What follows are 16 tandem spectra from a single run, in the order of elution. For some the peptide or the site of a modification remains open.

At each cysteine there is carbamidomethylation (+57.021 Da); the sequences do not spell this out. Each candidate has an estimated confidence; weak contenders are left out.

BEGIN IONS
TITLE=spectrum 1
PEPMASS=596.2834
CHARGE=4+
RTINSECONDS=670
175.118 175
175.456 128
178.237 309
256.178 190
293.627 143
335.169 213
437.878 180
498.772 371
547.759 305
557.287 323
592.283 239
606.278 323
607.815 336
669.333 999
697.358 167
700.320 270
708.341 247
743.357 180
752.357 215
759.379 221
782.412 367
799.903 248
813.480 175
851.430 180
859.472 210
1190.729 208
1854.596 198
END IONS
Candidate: VRPNSDLSNSTGQS[+79.9663]PHHKGQR
Match confidence: 90%
Lower-ranked matches: none
Organism: Mus musculus
Residues whose order the peaks leave open: V1-R2, P3-D6, S8-N9, S10-T11, G12-S14, P15-Q20
Peak identities:
175.118	y1
859.472	y7
606.278	y10^2+
700.320	y12^2+
256.178	b2
669.333	b6
335.169	b6^2+
782.412	b7
557.287	y10-98^2+
607.815	y11-98^2+
708.341	y13-98^2+
851.430	b8-18

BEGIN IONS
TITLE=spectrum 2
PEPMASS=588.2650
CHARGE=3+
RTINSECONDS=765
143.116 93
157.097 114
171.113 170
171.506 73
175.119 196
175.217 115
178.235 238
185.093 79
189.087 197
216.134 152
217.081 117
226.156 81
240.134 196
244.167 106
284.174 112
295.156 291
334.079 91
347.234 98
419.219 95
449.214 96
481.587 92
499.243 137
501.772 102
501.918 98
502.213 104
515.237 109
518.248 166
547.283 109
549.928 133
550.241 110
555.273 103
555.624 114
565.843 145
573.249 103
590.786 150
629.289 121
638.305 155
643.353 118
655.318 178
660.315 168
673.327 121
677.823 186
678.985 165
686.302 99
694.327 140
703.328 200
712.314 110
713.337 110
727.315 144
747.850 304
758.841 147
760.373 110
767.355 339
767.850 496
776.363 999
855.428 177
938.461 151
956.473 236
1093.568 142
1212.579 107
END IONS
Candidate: LGS[+79.9663]ASSSHTSIQENHK
Match confidence: 95%
Lower-ranked matches: none
Organism: Mus musculus
Residues whose order the peaks leave open: L1-G2, S10-I11, Q12-N14, H15-K16
Peak identities:
284.174	y2
655.318	y5
855.428	y7
956.473	y8
547.283	y9^2+
590.786	y10^2+
677.823	y12^2+
713.337	y13^2+
171.113	b2
419.219	y7-18^2+
938.461	y8-18
747.850	y14-98^2+
776.363	y15-98^2+
240.134	b3-98
449.214	b10-98^2+
143.116	a2

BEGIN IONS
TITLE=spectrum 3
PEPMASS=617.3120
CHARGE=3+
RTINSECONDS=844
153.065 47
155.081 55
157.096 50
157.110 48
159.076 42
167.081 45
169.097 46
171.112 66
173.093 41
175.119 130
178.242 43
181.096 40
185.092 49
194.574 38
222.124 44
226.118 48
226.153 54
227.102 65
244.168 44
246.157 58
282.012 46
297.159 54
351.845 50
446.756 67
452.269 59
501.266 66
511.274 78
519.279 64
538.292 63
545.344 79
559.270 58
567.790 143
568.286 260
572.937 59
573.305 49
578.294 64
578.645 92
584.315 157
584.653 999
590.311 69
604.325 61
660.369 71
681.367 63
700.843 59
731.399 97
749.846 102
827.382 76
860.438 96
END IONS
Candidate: RPS[+79.9663]PKESKEADVATVR
Match confidence: 85%
Lower-ranked matches: other, 15%
Organism: Mus musculus
Residues whose order the peaks leave open: R1-E6, S7-K8, V12-V15
Peak identities:
175.119	y1
545.344	y5
660.369	y6
731.399	y7
860.438	y8
538.292	y10^2+
157.110	y1-18
446.756	b8-98^2+
511.274	b9-98^2+
584.653	prec-98^3+

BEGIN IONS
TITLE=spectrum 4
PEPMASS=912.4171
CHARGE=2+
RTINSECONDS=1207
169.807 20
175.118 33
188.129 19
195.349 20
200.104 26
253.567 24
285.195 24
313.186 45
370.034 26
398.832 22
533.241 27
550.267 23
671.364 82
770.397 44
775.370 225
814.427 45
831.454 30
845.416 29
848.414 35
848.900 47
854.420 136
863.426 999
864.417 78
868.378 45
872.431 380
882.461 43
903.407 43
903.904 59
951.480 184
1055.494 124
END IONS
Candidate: AGALMARPNS[+79.9663]PQSSGSGR
Match confidence: 90%
Lower-ranked matches: none
Organism: Mus musculus
Residues whose order the peaks leave open: A1-A3, M5-R7, P8-N9, P11-G17
Peak identities:
175.118	y1
775.370	y8
200.104	b3
313.186	b4
671.364	b7
882.461	b9
1055.494	y11-98
868.378	y17-17^2+
951.480	b10-98
285.195	a4
863.426	prec-98^2+
903.407	prec-18^2+
903.904	prec-17^2+

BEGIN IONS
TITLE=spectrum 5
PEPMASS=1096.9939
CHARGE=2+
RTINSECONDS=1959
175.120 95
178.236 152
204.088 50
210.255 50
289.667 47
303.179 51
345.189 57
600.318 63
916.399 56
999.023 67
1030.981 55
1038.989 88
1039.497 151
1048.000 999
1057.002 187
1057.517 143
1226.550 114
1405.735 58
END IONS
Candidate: STRS[+79.9663]VENLPECGITHEQR
Match confidence: 35%
Lower-ranked matches: S[+79.9663]TRSVENLPECGITHEQR, 15%; ST[+79.9663]RSVENLPECGITHEQR, 5%; other, 45%
Peak identities for the first candidate:
175.120	y1
303.179	y2
1226.550	y10
345.189	b3
916.399	y15-17^2+
1048.000	prec-98^2+

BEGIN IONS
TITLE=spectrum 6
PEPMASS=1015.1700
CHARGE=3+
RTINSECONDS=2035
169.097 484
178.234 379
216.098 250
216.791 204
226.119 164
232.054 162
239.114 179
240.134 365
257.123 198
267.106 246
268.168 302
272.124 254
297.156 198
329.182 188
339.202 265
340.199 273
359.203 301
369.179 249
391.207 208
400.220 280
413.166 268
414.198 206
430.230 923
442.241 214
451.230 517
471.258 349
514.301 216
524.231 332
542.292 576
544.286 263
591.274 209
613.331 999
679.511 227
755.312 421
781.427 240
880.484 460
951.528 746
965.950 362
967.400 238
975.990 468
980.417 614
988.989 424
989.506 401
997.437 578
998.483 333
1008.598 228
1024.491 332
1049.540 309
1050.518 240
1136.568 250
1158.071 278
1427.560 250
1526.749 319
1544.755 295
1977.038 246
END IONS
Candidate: KAEAAAAPAVAPGPAQPGHVSPTPATTS[+79.9663]PGEK
Match confidence: 60%
Lower-ranked matches: KAEAAAAPAVAPGPAQPGHVSPTPATT[+79.9663]SPGEK, 10%; KAEAAAAPAVAPGPAQPGHVS[+79.9663]PTPATTSPGEK, 10%; KAEAAAAPAVAPGPAQPGHVSPTPAT[+79.9663]TSPGEK, 5%; other, 15%
Organism: Mus musculus
Peak identities for the first candidate:
430.230	y4
967.400	y9
329.182	b3
400.220	b4
471.258	b5
542.292	b6
613.331	b7
781.427	b9
391.207	b9^2+
880.484	b10
951.528	b11
1544.755	y16-98
514.301	a6
226.119	internal-APG
240.134	internal-AAP
268.168	internal-PAV
272.124	internal-AEA
297.156	internal-PAQ
339.202	internal-APAV
451.230	internal-PGPAQ

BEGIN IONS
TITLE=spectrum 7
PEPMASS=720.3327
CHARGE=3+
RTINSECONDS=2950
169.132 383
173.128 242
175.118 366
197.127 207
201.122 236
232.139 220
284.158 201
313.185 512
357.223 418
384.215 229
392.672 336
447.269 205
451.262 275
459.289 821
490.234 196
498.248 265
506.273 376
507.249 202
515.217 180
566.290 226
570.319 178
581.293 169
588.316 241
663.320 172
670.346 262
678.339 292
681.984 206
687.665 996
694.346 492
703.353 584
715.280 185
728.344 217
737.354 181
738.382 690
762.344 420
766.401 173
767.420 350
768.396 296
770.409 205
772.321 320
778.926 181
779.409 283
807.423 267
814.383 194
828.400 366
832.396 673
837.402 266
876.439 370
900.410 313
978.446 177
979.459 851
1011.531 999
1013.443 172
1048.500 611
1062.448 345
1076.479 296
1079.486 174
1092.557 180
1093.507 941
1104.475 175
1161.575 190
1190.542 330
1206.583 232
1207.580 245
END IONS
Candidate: NENREEKLGDS[+79.9663]LQDLYR
Match confidence: 99%
Lower-ranked matches: none
Organism: Mus musculus
Residues whose order the peaks leave open: N1-E6, G9-S11, L15-Y16
Peak identities:
175.118	y1
451.262	y3
566.290	y4
694.346	y5
807.423	y6
772.321	b6
900.410	b7
507.249	b8^2+
1048.500	y9-98
1161.575	y10-98
581.293	y10-98^2+
498.248	b8-18^2+
687.665	prec-98^3+

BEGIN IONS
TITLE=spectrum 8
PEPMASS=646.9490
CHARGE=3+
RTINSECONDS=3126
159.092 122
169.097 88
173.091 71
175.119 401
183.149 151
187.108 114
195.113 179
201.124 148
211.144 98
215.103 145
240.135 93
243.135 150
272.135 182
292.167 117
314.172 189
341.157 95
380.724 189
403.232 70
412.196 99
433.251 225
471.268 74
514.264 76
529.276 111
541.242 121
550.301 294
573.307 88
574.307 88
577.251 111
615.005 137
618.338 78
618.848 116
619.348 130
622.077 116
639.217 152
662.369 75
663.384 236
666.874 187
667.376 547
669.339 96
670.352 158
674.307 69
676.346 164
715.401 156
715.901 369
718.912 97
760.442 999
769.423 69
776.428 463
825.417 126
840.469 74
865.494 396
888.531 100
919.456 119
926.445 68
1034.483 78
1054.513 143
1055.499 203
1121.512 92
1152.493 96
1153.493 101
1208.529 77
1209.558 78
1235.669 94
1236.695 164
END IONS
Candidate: VDIDQCSSDGWFSGTHK
Match confidence: 90%
Lower-ranked matches: none
Organism: Mus musculus
Residues whose order the peaks leave open: V1-D2, I3-C6, G10-W11, S13-K17
Peak identities:
529.276	y5
676.346	y6
919.456	y8
1034.483	y9
1121.512	y10
1208.529	y11
215.103	b2
187.108	a2
159.092	immonium W

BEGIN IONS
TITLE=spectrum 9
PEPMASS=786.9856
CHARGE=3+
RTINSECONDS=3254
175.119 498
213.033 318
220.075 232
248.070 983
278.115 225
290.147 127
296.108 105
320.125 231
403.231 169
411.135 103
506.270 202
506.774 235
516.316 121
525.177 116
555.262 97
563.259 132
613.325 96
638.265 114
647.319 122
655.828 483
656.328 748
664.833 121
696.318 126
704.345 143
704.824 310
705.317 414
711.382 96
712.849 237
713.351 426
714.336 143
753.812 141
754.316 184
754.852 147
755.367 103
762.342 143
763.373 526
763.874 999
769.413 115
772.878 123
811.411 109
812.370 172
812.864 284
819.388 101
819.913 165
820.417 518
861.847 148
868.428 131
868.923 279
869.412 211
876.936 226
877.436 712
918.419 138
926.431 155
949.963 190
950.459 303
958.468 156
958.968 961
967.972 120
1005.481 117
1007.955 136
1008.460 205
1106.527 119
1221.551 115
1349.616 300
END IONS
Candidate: SCYNLTNPSDSGRGS[+79.9663]S[+79.9663]LLDR
Match confidence: 30%
Lower-ranked matches: SCYNLTNPSDS[+79.9663]GRGS[+79.9663]SLLDR, 30%; SCYNLTNPSDS[+79.9663]GRGSS[+79.9663]LLDR, 20%; other, 20%
Organism: Mus musculus
Peak identities for the first candidate:
175.119	y1
290.147	y2
403.231	y3
516.316	y4
753.812	y13^2+
248.070	b2
411.135	b3
525.177	b4
638.265	b5
555.262	y10-98^2+
704.824	y13-98^2+
812.370	y15-98^2+
220.075	a2
754.316	y13^2+ M+1
812.864	y15-98^2+ M+1

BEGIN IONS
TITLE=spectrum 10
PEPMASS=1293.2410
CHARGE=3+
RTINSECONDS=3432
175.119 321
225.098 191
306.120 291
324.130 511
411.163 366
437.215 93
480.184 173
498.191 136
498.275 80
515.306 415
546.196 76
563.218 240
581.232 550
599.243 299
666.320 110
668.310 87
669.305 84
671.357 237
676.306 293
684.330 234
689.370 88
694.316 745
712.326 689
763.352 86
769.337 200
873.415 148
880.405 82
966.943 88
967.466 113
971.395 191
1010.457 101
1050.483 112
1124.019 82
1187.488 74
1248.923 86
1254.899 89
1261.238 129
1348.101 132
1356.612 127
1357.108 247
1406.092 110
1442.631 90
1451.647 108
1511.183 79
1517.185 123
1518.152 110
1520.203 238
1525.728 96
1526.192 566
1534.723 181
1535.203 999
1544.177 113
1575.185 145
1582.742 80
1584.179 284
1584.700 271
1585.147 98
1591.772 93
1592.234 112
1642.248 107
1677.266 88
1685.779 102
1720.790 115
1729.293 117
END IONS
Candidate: GEHSSTLPASTPSYTSGTSPTSLSSLEEDSDSS[+79.9663]PSRR
Match confidence: 80%
Lower-ranked matches: GEHSSTLPASTPSYTSGTSPTSLSSLEEDSDS[+79.9663]SPSRR, 5%; other, 15%
Organism: Mus musculus
Peak identities for the first candidate:
175.119	y1
515.306	y4
769.337	y6
971.395	y8
324.130	b3
411.163	b4
498.191	b5
599.243	b6
712.326	b7
1124.019	b23^2+
498.275	y4-17
671.357	y6-98
873.415	y8-98
437.215	y8-98^2+
1356.612	y26-98^2+
1575.185	y30-17^2+
306.120	b3-18
480.184	b5-18
581.232	b6-18
694.316	b7-18
1050.483	b11-18
684.330	a7
225.098	internal-HS
1357.108	y26-98^2+ M+1

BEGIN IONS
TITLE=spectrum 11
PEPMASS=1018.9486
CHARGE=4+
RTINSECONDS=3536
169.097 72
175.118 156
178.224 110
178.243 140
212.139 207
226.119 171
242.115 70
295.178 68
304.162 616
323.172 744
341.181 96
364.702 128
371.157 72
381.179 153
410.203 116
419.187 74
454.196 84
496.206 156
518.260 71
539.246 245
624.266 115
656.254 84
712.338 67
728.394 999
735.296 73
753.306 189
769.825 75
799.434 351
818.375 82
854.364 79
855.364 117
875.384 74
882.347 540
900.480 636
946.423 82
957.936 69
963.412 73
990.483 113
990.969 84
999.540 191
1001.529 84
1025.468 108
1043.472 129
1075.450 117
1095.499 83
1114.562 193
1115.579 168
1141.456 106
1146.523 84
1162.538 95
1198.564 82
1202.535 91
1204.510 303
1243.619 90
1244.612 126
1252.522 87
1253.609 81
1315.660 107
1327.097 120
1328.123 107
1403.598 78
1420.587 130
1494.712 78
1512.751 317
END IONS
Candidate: ESPPQPPADDGAEEPGSETSDAKST[+79.9663]PTAEDVTAPLVDER
Match confidence: 30%
Lower-ranked matches: ESPPQPPADDGAEEPGSETSDAKS[+79.9663]TPTAEDVTAPLVDER, 15%; ESPPQPPADDGAEEPGS[+79.9663]ETSDAKSTPTAEDVTAPLVDER, 15%; ESPPQPPADDGAEEPGSETS[+79.9663]DAKSTPTAEDVTAPLVDER, 15%; other, 25%
Peak identities for the first candidate:
175.118	y1
304.162	y2
419.187	y3
518.260	y4
728.394	y6
364.702	y6^2+
799.434	y7
900.480	y8
999.540	y9
1114.562	y10
1243.619	y11
1512.751	y14
990.483	y18^2+
1327.097	y25^2+
539.246	b5
1420.587	b14
946.423	y17-17^2+
169.097	internal-PA
226.119	internal-PQ
242.115	internal-PGS
323.172	internal-PPQ
371.157	internal-EPGS
381.179	internal-PPAD
410.203	internal-SPPQ
496.206	internal-PPADD
1244.612	y11 M+1

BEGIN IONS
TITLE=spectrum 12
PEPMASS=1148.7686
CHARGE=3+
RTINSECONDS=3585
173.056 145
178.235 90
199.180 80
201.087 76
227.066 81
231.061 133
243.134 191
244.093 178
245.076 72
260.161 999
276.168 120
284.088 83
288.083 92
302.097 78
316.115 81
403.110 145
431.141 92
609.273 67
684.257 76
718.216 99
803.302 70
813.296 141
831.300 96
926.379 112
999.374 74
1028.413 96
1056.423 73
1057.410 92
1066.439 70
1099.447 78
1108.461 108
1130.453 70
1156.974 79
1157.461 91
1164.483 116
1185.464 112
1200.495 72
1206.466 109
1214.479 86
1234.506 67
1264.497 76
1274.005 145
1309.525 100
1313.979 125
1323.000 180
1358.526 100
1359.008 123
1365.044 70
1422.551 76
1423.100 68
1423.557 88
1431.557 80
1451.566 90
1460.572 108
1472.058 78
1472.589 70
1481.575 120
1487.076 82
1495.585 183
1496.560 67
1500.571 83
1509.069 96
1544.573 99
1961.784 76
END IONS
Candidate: DDGDEEGLLTHS[+79.9663]EEELEHS[+79.9663]QDTDAEDGALQ
Match confidence: 35%
Lower-ranked matches: DDGDEEGLLT[+79.9663]HSEEELEHS[+79.9663]QDTDAEDGALQ, 15%; DDGDEEGLLT[+79.9663]HS[+79.9663]EEELEHSQDTDAEDGALQ, 15%; DDGDEEGLLTHSEEELEHS[+79.9663]QDT[+79.9663]DAEDGALQ, 10%; other, 25%
Peak identities for the first candidate:
260.161	y2
231.061	b2
288.083	b3
403.110	b4
718.216	b7
831.300	b8
1313.979	b22^2+
243.134	y2-17
813.296	b8-18
926.379	b9-18
1164.483	b11-18
803.302	a8
244.093	internal-DGA
284.088	internal-GDE-18
302.097	internal-GDE
316.115	internal-EEG
431.141	internal-GDEE

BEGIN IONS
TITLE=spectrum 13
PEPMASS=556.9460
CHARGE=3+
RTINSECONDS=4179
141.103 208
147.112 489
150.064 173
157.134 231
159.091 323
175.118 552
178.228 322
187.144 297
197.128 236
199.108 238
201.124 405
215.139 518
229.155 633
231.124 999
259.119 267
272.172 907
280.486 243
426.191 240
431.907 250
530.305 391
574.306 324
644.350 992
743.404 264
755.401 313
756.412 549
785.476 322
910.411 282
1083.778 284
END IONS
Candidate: VTSLT[+79.9663]ACLVNQNLR
Match confidence: 50%
Lower-ranked matches: VTS[+79.9663]LTACLVNQNLR, 40%; other, 10%
Organism: Mus musculus
Peak identities for the first candidate:
175.118	y1
530.305	y4
644.350	y5
743.404	y6
201.124	b2

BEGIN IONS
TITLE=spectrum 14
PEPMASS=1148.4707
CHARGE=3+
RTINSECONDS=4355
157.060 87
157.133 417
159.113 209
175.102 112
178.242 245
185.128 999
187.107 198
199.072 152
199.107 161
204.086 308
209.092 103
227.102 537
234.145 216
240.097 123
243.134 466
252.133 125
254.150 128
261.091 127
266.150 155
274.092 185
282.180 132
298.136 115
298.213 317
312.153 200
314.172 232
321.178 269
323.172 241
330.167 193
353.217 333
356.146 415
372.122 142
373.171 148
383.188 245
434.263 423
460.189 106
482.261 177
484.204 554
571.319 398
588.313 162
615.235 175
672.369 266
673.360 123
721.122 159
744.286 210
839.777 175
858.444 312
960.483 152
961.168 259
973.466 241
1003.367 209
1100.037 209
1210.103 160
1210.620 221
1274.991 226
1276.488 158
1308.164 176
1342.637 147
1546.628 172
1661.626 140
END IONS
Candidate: IALESVGQPEEQMESGNCS[+79.9663]GGDDDWTHLSSK
Match confidence: 50%
Lower-ranked matches: IALES[+79.9663]VGQPEEQMESGNCSGGDDDWTHLSSK, 20%; IALESVGQPEEQMES[+79.9663]GNCSGGDDDWTHLSSK, 20%
Organism: Mus musculus
Peak identities for the first candidate:
234.145	y2
321.178	y3
434.263	y4
571.319	y5
672.369	y6
858.444	y7
973.466	y8
185.128	b2
298.213	b3
1546.628	y14-98
157.133	a2
312.153	internal-LES-18
314.172	internal-ALE
330.167	internal-LES
356.146	internal-PEE
373.171	internal-ESVG
484.204	internal-QPEE
744.286	internal-PEEQME

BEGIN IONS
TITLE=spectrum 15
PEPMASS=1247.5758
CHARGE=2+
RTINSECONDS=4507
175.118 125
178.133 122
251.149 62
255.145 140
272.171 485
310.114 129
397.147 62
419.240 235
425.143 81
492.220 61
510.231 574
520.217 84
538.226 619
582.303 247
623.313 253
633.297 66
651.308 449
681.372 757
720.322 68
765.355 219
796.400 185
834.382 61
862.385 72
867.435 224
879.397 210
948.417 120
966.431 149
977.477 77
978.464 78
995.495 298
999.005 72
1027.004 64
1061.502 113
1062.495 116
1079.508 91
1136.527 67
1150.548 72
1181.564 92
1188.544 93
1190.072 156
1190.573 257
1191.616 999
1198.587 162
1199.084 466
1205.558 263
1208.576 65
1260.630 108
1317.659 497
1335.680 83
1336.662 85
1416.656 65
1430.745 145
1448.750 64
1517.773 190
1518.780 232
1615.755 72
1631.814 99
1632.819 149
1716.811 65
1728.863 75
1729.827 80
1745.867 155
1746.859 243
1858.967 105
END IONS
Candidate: LDDGHLNNSLGS[+79.9663]PVQADVYFPR
Match confidence: 99%
Lower-ranked matches: none
Residues whose order the peaks leave open: L1-H5, P13-V14
Peak identities:
175.118	y1
272.171	y2
419.240	y3
582.303	y4
681.372	y5
796.400	y6
867.435	y7
995.495	y8
1191.616	y10
1615.755	y14
538.226	b5
651.308	b6
765.355	b7
879.397	b8
966.431	b9
1079.508	b10
1136.527	b11
255.145	y2-17
977.477	y8-18
978.464	y8-17
1260.630	y11-98
1317.659	y12-98
1430.745	y13-98
1517.773	y14-98
1631.814	y15-98
1745.867	y16-98
520.217	b5-18
633.297	b6-18
948.417	b9-18
1061.502	b10-18
1062.495	b10-17
1205.558	b12-98
510.231	a5
623.313	a6
1198.587	prec-98^2+
251.149	internal-HL
310.114	internal-DGH
425.143	internal-DDGH
1518.780	y14-98 M+1
1632.819	y15-98 M+1
1746.859	y16-98 M+1

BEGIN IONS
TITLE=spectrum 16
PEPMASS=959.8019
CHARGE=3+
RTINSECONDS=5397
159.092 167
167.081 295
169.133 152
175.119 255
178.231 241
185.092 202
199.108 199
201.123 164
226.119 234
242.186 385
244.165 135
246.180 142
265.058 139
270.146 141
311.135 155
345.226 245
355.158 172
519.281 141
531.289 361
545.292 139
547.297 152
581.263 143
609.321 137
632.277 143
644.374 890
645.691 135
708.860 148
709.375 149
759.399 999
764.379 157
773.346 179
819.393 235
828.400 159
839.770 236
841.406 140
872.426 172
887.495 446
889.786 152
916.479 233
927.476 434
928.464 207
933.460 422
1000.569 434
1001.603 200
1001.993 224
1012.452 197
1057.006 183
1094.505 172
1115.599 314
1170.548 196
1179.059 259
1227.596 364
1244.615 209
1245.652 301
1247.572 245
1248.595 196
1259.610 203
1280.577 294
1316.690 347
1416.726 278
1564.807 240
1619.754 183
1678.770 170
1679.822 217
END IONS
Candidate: LKIS[+79.9663]PEQHWDFTAEDLKDLGEIGR
Match confidence: 90%
Lower-ranked matches: none
Organism: Mus musculus
Residues whose order the peaks leave open: L1-K2, I3-F11, T12-E14, G20-E21, I22-G23
Peak identities:
175.119	y1
345.226	y3
531.289	y5
644.374	y6
759.399	y7
887.495	y8
1000.569	y9
1115.599	y10
1416.726	y13
708.860	y13^2+
242.186	b2
1057.006	y18-17^2+
169.133	b3-18^2+
773.346	b12-17^2+
355.158	internal-PEQ
159.092	immonium W

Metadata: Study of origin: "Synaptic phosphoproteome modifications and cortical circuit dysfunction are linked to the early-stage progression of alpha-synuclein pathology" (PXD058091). The sample is from Mus musculus. Peptides were generated by digestion with trypsin. How were the spectra acquired? On Orbitrap Fusion Lumos, using HCD.